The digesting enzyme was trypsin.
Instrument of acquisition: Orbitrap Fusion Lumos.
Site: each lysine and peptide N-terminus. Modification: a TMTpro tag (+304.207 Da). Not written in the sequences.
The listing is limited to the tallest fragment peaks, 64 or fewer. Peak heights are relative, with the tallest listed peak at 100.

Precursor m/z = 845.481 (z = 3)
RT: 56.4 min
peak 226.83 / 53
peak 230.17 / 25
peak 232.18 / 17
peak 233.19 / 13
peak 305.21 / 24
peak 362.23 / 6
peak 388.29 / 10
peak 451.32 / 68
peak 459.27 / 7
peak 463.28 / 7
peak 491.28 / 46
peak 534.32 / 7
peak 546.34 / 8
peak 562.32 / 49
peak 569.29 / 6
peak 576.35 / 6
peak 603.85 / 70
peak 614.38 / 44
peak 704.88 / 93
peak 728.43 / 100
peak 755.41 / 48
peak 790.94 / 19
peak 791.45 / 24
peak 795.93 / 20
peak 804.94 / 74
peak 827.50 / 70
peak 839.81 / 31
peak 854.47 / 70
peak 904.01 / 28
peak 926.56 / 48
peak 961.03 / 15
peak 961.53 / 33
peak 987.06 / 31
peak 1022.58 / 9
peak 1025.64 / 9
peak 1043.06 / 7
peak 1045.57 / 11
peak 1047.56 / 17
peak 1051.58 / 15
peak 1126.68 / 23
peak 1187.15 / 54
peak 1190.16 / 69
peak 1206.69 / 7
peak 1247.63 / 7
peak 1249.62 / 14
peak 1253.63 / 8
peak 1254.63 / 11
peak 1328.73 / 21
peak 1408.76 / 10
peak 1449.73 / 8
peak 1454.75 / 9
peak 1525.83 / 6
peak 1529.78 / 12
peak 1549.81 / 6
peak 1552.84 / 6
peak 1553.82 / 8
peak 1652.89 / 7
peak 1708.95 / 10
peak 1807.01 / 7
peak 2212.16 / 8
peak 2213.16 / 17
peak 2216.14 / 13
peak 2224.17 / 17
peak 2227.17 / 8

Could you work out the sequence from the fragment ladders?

Precursor neutral mass is 2533.421 Da (m/z 845.481, charge state 3+).

y series | from C-terminus | start H2O + H+ (19.018):
y1 451.32: +432.30 = K(+304.21)
y2 614.38: +163.06 = Y
y3 728.43: +114.05 = N
y4 827.50: +99.07 = V
y5 926.56: +99.06 = V
y6 1025.64: +99.08 = V
y7 1126.68: +101.04 = T
y9 1328.73: +202.05 = perhaps D + S (order unknown)
From the final y ion to the whole peptide (MH+): 1205.70 = an unresolved gap

The b series goes from the N-terminus, and its starting value is a proton (1.007):
b1 362.23: +361.22 = G with the terminal +304.21
b2 491.28: +129.05 = E
b3 562.32: +71.04 = A
b(n) 1206.69: +644.37 = an unresolved gap
b(n) 1408.76: +202.07 = perhaps A + M, or C + V, or D + S (order unknown)
b(n) 1807.01: +398.25 = an unresolved gap
Between the last b ion and the whole peptide (MH+ - H2O): 709.41 = an unresolved gap

Together the steps give GEA(644.37 Da)(202.07 Da)TVVVNYK, with each open stretch written as its mass.

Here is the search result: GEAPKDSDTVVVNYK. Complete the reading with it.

The gap of 644.37 is PK[+304.2071]D, calculated 644.382.
The gap of 202.07 is SD, calculated 202.059.
The whole peptide comes to 2533.421 Da, against 2533.421 measured.

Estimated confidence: 0.99
Fragment annotation: 305.21: cleaved tag, 362.23: b1, 451.32: y1, 463.28: a2, 491.28: b2, 534.32: a3, 546.34: b5^2, 562.32: b3, 603.85: b6^2, 614.38: y2, 704.88: b8^2, 728.43: y3, 755.41: b9^2, 795.93: b10-H2O^2, 804.94: b10^2, 827.50: y4, 839.81: prec-NH3^3, 854.47: b11^2, 904.01: b12^2, 926.56: y5, 961.03: b13^2, 961.53: b13^2 13C, 987.06: y12^2, 1022.58: y13^2, 1025.64: y6, 1126.68: y7, 1206.69: b6, 1328.73: y9, 1408.76: b8, 1807.01: b12